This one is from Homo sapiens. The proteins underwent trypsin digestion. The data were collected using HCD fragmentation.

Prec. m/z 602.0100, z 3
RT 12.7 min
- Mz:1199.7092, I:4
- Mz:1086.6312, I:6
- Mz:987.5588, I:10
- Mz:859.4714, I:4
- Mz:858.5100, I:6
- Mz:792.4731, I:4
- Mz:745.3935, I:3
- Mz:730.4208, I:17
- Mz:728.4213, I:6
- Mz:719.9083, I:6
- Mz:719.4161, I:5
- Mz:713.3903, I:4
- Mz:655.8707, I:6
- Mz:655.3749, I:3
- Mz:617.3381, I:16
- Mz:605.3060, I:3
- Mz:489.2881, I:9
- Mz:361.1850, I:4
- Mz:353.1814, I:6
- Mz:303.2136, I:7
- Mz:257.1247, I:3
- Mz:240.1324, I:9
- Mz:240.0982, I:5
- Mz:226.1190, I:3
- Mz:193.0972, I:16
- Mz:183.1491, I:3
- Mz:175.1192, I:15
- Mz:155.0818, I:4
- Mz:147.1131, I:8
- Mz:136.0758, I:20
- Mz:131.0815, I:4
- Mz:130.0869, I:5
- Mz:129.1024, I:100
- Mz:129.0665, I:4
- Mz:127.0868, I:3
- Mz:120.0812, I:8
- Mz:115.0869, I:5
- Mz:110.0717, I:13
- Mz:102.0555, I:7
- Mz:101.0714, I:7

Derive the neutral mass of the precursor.
Using (m/z − 1.00728) × 3, the mass is 1803.008 Da.

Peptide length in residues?
The peptide has 15 residues.

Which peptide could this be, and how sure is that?
GYKQQLVEKLQGERK (firm, 99%)

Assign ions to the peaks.
147.1131 [y1 +K], 303.2136 [y2 +R], 617.3381 [y5 +QGE], 730.4208 [y6 +L], 858.5100 [y7 +K], 987.5588 [y8 +E], 1086.6312 [y9 +V], 1199.7092 [y10 +L], 728.4213 [y12^2+ +QQ], 792.4731 [y13^2+ +K], 605.3060 [b5], 129.1024 [y1-H2O], 130.0869 [y1-NH3], 713.3903 [y6-NH3], 655.3749 [y11-H2O^2+], 655.8707 [y11-NH3^2+], 719.4161 [y12-H2O^2+], 719.9083 [y12-NH3^2+], 193.0972 [a2], 257.1247 [int(QQ)], 101.0714 [Imm-Q], 102.0555 [Imm-E], 136.0758 [Imm-Y]

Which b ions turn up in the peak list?
b5.